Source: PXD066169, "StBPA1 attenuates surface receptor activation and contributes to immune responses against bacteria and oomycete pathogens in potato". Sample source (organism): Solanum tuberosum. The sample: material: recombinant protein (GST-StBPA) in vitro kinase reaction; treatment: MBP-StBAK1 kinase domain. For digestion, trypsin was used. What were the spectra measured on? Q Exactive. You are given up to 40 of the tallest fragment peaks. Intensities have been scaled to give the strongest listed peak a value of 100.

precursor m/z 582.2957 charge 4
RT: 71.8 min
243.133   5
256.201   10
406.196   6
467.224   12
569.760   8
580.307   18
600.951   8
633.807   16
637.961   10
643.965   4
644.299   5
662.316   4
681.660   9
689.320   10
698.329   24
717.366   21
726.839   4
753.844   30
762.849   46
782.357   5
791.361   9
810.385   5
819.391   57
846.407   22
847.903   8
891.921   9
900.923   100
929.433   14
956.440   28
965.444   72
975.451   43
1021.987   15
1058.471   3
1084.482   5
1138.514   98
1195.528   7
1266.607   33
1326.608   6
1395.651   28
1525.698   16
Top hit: (cam)-LLLEYLEEKYEEHLYER
Probability correct: 35%
Measured neutral mass: 2325.154 Da
Peaks accounted for: 243.133: internal LE, 256.201: a2, 406.196: internal LEY, 467.224: y3, 569.760: y8(2+), 580.307: y4, 600.951: y13(3+), 633.807: y9(2+), 643.965: y14(3+), 644.299: y14(3+) iso1, 681.660: y15(3+), 689.320: y10-18(2+), 698.329: y10(2+), 717.366: y5, 753.844: y11-18(2+), 762.849: y11(2+), 810.385: y12-18(2+), 819.391: y12(2+), 846.407: y6, 891.921: y13-18(2+), 900.923: y13(2+), 956.440: y14-18(2+), 965.444: y14(2+), 975.451: y7, 1021.987: y15(2+), 1138.514: y8, 1266.607: y9, 1395.651: y10